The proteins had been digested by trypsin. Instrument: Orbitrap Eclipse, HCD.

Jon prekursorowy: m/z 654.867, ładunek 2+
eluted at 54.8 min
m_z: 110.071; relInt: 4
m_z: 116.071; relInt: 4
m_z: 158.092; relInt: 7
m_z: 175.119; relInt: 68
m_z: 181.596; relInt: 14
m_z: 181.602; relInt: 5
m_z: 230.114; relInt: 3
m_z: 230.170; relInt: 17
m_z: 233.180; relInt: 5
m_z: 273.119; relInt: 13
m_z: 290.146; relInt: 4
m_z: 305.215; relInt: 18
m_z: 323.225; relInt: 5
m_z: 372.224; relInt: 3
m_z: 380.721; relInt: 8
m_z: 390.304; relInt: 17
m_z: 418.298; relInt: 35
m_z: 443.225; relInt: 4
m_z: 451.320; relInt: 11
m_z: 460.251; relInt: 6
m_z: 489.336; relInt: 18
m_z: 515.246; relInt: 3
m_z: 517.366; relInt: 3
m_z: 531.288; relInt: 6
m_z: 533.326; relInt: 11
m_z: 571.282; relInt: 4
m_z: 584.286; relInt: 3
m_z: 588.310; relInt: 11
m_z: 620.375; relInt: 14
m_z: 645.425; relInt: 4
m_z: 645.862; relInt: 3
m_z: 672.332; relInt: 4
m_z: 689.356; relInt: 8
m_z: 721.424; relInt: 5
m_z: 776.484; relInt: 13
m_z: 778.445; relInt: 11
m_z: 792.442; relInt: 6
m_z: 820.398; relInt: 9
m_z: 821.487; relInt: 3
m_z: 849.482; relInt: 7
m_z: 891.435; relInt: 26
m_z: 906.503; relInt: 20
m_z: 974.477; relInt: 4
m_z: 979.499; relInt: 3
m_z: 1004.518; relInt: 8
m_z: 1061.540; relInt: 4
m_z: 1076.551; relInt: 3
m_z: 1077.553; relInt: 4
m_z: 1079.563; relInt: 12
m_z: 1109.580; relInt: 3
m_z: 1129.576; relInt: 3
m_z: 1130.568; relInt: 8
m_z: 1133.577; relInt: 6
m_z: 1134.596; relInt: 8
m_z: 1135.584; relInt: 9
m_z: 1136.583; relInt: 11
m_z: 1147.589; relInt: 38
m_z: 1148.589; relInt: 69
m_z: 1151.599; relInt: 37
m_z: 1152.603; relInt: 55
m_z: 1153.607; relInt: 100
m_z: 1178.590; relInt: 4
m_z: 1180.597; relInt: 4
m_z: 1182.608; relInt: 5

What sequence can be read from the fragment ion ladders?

The precursor ion (m/z 654.867, charge 2+) has a neutral mass of 1307.719 Da.

y-ion ladder, read starting at the C-terminus, from H2O plus a proton (19.018):
y1 175.119: +156.101 = R
y2 290.146: +115.027 = D
y4 460.251: +170.105 = a gap that could be A + V, or G + L/I
y5 531.288: +71.037 = A
y6 588.310: +57.022 = G
y7 689.356: +101.046 = T
y8 820.398: +131.042 = M
y9 891.435: +71.037 = A
From the end of the y ladder to the whole peptide (MH+): 417.29 = L/I with the terminal +304.21

b ions in order from the N-terminus, measured from a proton (1.007):
b1 418.298: +417.291 = L/I with the terminal +304.21
b2 489.336: +71.038 = A
b3 620.375: +131.039 = M
b4 721.424: +101.049 = T
b5 778.445: +57.021 = G
b6 849.482: +71.037 = A
b7 906.503: +57.021 = G
Remaining mass between the last b ion and MH+ - H2O: 384.21 = a gap that this step does not resolve

Joining the ladders at b 906.503 and y 290.146: 113.08 = L/I

The spectrum matches (tmtpro)-LAMTGAGIDR, whose calculated mass is 1307.719 Da. Caveat: nothing in these steps tells L from I.

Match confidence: almost certain
Identified fragments:
- y1-NH3, 158.09
- y1, 175.12
- TGA internal, 230.11
- y2-NH3, 273.12
- y2, 290.15
- tag ion, 305.22
- a1, 390.30
- b1, 418.30
- y4-NH3, 443.23
- y4, 460.25
- b2, 489.34
- y5, 531.29
- y6-NH3, 571.28
- y6, 588.31
- b3, 620.38
- precursor-H2O^2+, 645.86
- y7-NH3, 672.33
- y7, 689.36
- b4, 721.42
- b5, 778.45
- y8, 820.40
- a6, 821.49
- b6, 849.48
- y9, 891.44
- b7, 906.50